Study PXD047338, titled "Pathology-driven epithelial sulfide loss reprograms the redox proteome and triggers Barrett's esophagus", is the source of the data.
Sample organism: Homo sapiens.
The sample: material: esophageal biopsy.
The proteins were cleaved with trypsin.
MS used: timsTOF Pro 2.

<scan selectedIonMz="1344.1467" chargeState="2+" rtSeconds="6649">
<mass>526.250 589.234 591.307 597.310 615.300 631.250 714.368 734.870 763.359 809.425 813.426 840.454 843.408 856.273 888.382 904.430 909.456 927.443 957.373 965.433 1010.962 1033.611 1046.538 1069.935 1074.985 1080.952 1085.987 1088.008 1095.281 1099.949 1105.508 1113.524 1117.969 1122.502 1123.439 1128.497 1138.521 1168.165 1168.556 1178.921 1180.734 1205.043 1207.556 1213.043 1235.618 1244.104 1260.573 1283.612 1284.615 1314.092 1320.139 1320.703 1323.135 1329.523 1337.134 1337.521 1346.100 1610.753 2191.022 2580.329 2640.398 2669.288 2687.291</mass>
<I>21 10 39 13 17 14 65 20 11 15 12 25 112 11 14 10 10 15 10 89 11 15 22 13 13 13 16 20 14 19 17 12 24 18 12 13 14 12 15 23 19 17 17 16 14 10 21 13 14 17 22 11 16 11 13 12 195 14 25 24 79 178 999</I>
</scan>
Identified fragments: [(763.359, "y7"), (965.433, "y9 +SD"), (1244.104, "y23^2+"), (714.368, "b7"), (843.408, "b8 +E"), (1168.556, "b11 +PEV"), (1283.612, "b12 +D"), (1235.618, "y23-17^2+"), (2687.291, "precursor"), (1284.615, "b12 13C")]
Shortlist:
- AEIVTEAEPEVDNLLVSDATPDGFR (prob. 90%)
Modifications: none
Chemical formula: C116H183N29O44
Monoisotopic mass: 2686.2974 Da
Share of listed intensity explained: 52%
Bonds covered: 7 of 24
Precursor neutral mass: 2686.279 Da
Order not fixed by the main ion series: A1-E2, I3-A7, P9-V11, N13-V16, S17-D18, A19-R25